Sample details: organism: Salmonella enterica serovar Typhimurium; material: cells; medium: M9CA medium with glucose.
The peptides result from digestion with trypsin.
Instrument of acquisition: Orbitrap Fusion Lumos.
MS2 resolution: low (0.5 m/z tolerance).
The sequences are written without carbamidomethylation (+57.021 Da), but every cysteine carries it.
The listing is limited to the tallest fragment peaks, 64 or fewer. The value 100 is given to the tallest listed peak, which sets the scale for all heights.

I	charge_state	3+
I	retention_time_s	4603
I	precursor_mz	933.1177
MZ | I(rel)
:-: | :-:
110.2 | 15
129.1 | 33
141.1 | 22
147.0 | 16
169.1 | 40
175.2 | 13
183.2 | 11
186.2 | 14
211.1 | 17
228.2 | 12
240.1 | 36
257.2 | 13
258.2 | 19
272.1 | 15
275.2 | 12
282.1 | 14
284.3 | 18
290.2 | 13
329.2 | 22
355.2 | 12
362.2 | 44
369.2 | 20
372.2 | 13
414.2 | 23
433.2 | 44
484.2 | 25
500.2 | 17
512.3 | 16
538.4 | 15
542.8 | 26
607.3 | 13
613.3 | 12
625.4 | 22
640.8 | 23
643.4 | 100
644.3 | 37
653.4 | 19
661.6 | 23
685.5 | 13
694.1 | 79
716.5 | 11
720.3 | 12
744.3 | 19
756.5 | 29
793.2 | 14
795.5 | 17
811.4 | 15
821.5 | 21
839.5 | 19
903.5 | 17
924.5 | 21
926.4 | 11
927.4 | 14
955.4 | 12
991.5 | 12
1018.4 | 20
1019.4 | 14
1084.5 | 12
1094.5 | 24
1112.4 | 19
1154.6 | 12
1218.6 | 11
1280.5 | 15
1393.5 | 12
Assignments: y1 +K at 147.0; y2 +Q at 275.2; y3 +S at 362.2; y4 +A at 433.2; y6 +PI at 643.4; y7 +L at 756.5; y8 +M[+15.9949] at 903.5; y9 +D at 1018.4; y11 +AE at 1218.6; y13++ +PA at 694.1; b2 +EC at 290.2; b7 at 811.4; b8 +D at 926.4; b10 +GE at 1112.4; y1-H2O at 129.1; y2-H2O at 257.2; y2-NH3 at 258.2; y6-H2O at 625.4; b2-H2O at 272.1; b10-H2O at 1094.5; b12-H2O at 1280.5; a9 at 955.4; y6 iso1 at 644.3; y9 iso1 at 1019.4
ID: ECGLTLHDGEVSLPAAEDM[+15.9949]LPIASQK
Posterior probability: 99%
Modifications: oxidation on M19 | Explained intensity: 48%